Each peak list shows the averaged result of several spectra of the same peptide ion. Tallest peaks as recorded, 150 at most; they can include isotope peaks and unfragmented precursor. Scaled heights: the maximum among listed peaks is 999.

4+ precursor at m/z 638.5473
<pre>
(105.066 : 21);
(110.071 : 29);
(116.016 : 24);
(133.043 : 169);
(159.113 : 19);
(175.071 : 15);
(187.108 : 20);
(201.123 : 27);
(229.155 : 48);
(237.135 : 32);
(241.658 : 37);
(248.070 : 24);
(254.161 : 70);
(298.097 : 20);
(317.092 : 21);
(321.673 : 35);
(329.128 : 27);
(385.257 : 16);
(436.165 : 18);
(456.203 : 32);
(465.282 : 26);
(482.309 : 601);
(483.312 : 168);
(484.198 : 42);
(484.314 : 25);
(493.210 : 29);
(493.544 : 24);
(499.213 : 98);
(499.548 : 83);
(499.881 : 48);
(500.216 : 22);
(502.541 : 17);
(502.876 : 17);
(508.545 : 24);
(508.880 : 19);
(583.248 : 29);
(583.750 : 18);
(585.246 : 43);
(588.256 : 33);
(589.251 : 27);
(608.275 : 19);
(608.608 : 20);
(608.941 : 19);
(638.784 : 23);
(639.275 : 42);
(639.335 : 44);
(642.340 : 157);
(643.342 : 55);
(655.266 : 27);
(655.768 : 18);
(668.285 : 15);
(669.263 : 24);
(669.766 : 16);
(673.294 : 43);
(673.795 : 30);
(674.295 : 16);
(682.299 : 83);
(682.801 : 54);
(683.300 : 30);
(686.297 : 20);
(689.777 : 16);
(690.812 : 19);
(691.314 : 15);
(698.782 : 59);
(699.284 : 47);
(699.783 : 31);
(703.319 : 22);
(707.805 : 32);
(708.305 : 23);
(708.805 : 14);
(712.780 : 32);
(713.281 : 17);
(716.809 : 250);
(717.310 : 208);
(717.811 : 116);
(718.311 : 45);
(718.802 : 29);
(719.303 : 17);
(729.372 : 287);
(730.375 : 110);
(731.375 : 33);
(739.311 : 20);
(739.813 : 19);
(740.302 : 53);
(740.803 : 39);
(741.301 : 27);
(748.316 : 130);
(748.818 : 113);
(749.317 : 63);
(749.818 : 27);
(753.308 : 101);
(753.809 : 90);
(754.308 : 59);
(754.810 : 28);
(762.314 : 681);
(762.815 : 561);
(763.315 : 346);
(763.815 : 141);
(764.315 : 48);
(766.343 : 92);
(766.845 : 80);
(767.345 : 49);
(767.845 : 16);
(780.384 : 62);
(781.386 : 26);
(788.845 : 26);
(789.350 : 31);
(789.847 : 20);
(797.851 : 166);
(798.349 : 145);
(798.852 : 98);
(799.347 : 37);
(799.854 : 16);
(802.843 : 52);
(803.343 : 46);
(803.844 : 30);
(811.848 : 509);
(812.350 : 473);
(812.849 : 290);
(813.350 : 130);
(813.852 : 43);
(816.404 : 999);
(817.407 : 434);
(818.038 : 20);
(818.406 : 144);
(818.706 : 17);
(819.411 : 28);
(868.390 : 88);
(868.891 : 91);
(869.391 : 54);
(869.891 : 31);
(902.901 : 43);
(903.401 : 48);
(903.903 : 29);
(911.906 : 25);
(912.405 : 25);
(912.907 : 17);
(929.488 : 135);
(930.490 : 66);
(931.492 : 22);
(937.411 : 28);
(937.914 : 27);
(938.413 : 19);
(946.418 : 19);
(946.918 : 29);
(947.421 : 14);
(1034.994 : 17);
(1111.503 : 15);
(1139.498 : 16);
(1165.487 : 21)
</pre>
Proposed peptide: VSC[Carbamidomethyl]HTTC[Carbamidomethyl]YRPTC[Carbamidomethyl]VISSC[Carbamidomethyl]PRPL (prob. 99%)
Modified residues: carbamidomethylation on C3, carbamidomethylation on C7, carbamidomethylation on C12 and carbamidomethylation on C17
Cleavages seen: 15 of 20
Annotated peaks: 816.40 is y7 | 762.31 is b12^2+ | 482.31 is y4 | 762.82 is b12^2+ 13C | 811.85 is b13^2+ | 812.35 is b13^2+ 13C | 817.41 is y7 13C | 763.32 is b12^2+ 13C2 | 812.85 is b13^2+ 13C2 | 729.37 is y6 | 133.04 is imm(C(cam)) | 483.31 is y4 13C | 642.34 is y5 | 818.41 is y7 13C2 | 763.82 is b12^2+ 13C3 | 929.49 is y8 | 813.35 is b13^2+ 13C3 | 730.38 is y6 13C | 753.31 is b12-18^2+ | 868.89 is b14^2+ 13C | 753.81 is b12-18^2+ 13C | 868.39 is b14^2+ | 682.30 is b11^2+ | 254.16 is int RP | 930.49 is y8 13C | 754.31 is b12-18^2+ 13C2 | 643.34 is y5 13C | 682.80 is b11^2+ 13C | 869.39 is b14^2+ 13C2 | 802.84 is b13-18^2+ | 229.16 is y2 | 903.40 is b15-18^2+ 13C | 803.34 is b13-18^2+ 13C | 673.29 is b11-18^2+ | 585.25 is b5 | 902.90 is b15-18^2+ | 484.20 is b4 | 241.66 is y4^2+ | 321.67 is y5^2+ | 731.38 is y6 13C2 | 456.20 is a4 | 869.89 is b14^2+ 13C3 | 803.84 is b13-18^2+ 13C2 | 673.80 is b11-18^2+ 13C | 683.30 is b11^2+ 13C2 | 110.07 is imm(H) | 946.92 is b16-17^2+ | 903.90 is b15-18^2+ 13C2 | 583.25 is b9^2+ | 754.81 is b12-18^2+ 13C3 | 819.41 is y7 13C3 | 329.13 is b3-18 | 201.12 is int IS | 465.28 is y4-17 | 911.91 is b15^2+ | 912.41 is b15^2+ 13C | 484.31 is y4 13C2 | 248.07 is int SC[Carbamidomethyl] | 508.55 is b12^3+ | 931.49 is y8 13C2 | 1165.49 is b9 | 187.11 is b2 | 298.10 is int C[Carbamidomethyl]H | 818.04 is y20^3+ | 608.61 is b15^3+ 13C | 686.30 is b6 | 608.28 is b15^3+ | 159.11 is a2 | 608.94 is b15^3+ 13C2 | 946.42 is b16-18^2+ | 508.88 is b12^3+ 13C | 583.75 is b9^2+ 13C | 912.91 is b15^2+ 13C2 | 385.26 is y3 | 674.30 is b11-18^2+ 13C2 | 668.29 is b6-18 | 175.07 is int SS | 947.42 is b16-17^2+ 13C

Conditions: Material from Homo sapiens was analysed. The fragments were produced by HCD.